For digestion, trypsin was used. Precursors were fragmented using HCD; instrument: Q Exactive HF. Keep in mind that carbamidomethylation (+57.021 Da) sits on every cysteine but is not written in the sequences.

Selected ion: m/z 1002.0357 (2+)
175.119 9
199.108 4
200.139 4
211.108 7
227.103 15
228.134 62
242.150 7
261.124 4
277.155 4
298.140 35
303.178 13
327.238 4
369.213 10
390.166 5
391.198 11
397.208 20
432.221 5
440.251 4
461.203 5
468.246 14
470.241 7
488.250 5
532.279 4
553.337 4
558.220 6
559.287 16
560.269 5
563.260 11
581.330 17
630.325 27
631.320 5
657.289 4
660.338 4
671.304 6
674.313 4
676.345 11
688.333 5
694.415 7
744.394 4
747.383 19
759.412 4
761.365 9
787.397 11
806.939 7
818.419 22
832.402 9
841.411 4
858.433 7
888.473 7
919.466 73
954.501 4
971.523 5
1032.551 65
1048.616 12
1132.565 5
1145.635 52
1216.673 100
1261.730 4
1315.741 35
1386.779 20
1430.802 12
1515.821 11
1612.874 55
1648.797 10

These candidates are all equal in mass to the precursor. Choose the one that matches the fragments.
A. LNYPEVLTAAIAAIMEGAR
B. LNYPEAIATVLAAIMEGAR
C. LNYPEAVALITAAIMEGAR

It is C, LNYPEAVALITAAIMEGAR. Series b and y, matched ions: 15 for A, 17 for B and 24 for C.

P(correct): 0.99
Fragment assignments: {"y1": 175.12, "int. PE-CO": 199.11, "a2": 200.14, "b2-NH3": 211.11, "int. PE": 227.10, "b2": 228.13, "int. AVA": 242.15, "int. YP": 261.12, "int. PEA": 298.14, "y3": 303.18, "int. YPE": 390.17, "b3": 391.20, "int. PEAV": 397.21, "y4": 432.22, "int. YPEA": 461.20, "int. PEAVA": 468.25, "b4-H2O": 470.24, "b4": 488.25, "y5": 563.26, "int. PEAVAL": 581.33, "a6": 660.34, "b6-NH3": 671.30, "y6": 676.35, "b6": 688.33, "y7": 747.38, "b7": 787.40, "y16++": 806.94, "y8": 818.42, "b8-NH3": 841.41, "b8": 858.43, "y17++": 888.47, "y9": 919.47, "b9-NH3": 954.50, "b9": 971.52, "y10": 1032.55, "y11": 1145.64, "y12": 1216.67, "y13": 1315.74, "y14": 1386.78, "y15": 1515.82, "y16": 1612.87}